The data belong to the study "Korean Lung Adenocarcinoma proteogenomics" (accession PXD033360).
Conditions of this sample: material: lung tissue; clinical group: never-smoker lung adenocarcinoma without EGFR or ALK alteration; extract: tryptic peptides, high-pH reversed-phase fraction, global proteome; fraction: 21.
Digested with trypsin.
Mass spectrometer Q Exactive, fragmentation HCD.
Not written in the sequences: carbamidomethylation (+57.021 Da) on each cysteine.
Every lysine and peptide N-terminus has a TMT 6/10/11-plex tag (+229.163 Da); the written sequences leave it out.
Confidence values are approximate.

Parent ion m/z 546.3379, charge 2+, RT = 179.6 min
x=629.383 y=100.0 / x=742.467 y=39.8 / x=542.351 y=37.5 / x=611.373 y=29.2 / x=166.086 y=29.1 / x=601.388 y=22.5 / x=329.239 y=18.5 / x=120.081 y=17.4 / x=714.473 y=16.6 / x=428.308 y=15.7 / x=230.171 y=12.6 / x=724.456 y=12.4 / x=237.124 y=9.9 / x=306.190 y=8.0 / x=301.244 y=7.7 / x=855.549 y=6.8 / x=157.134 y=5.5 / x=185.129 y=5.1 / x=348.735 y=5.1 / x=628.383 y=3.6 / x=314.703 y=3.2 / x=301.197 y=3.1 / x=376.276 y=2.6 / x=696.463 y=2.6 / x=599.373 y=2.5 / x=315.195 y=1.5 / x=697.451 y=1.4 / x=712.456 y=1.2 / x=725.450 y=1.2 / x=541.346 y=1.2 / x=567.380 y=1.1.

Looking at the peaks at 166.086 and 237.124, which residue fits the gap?
Measured gap 71.038 versus residue mass 71.037: a match to alanine (A).

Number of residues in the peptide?
It contains 8 residues.

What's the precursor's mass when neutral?
The value is 1090.661 Da, the product of (m/z − 1.00728) and 2.

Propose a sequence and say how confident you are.
1. VVNSILAF: 0.99

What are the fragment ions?
* 120.081 = immonium F
* 157.134 = int LA-28
* 166.086 = y1
* 185.129 = int LA
* 230.171 = intact tag
* 237.124 = y2
* 301.244 = a1
* 329.239 = b1
* 428.308 = b2
* 542.351 = b3
* 601.388 = a4
* 611.373 = b4-18
* 629.383 = b4
* 714.473 = a5
* 724.456 = b5-18
* 742.467 = b5
* 855.549 = b6